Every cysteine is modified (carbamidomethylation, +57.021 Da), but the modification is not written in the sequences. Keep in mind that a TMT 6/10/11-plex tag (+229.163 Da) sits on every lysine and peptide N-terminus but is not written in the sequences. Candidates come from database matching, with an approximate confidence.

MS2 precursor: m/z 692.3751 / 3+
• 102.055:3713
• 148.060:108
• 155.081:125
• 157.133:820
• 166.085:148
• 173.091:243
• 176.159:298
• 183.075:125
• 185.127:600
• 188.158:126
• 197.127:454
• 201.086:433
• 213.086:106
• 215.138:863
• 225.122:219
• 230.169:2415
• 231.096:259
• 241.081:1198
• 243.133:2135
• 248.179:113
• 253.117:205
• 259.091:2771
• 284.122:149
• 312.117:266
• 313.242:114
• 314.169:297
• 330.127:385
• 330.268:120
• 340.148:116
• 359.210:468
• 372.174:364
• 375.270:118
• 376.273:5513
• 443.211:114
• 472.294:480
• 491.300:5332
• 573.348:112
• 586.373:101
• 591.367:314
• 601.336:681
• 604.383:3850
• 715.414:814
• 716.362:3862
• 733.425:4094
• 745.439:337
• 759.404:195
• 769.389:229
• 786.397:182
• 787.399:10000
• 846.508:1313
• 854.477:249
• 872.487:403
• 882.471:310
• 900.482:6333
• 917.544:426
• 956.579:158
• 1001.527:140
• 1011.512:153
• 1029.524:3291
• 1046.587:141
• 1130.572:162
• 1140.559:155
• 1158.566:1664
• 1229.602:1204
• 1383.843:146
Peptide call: ELEDALEEAIELDK
Assignment confidence: 99%
PTMs: only the fixed ones
Molecular formula: C85[13C]8H153N17[15N]2O33
Theoretical neutral mass: 2074.1087 Da
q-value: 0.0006
From protein: Tropomyosin (NEMVEDRAFT_v1g210012, A7SC63)
Residues: 107-120
Measured neutral mass: 2074.103 Da
Order not fixed by the main ion series: none
Matched peaks: [(102.055, "imm(E)"), (157.133, "int AL-CO"), (173.091, "int EA-CO"), (183.075, "int EA-H2O"), (185.127, "int AL"), (201.086, "int EA"), (215.138, "int LE-CO"), (225.122, "int LE-H2O"), (230.169, "whole tag"), (231.096, "int EE-CO"), (241.081, "int EE-H2O"), (243.133, "int LE"), (259.091, "int EE"), (312.117, "int EEA-H2O"), (314.169, "int ALE"), (330.127, "int EEA"), (359.210, "b1"), (372.174, "int LEE"), (376.273, "y1"), (443.211, "int ALEE"), (472.294, "b2"), (491.300, "y2"), (586.373, "y3-H2O"), (601.336, "b3"), (604.383, "y3"), (715.414, "y4-H2O"), (716.362, "b4"), (733.425, "y4"), (759.404, "a5"), (769.389, "b5-H2O"), (787.399, "b5"), (846.508, "y5"), (872.487, "a6"), (882.471, "b6-H2O"), (900.482, "b6"), (917.544, "y6"), (1001.527, "a7"), (1011.512, "b7-H2O"), (1029.524, "b7"), (1046.587, "y7"), (1130.572, "a8"), (1140.559, "b8-H2O"), (1158.566, "b8"), (1229.602, "b9")]

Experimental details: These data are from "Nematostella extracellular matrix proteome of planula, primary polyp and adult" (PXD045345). Derived from Nematostella vectensis. The sample: material: decellularized mesoglea (extracellular matrix). Digest: trypsin. For these measurements the instrument was Q Exactive.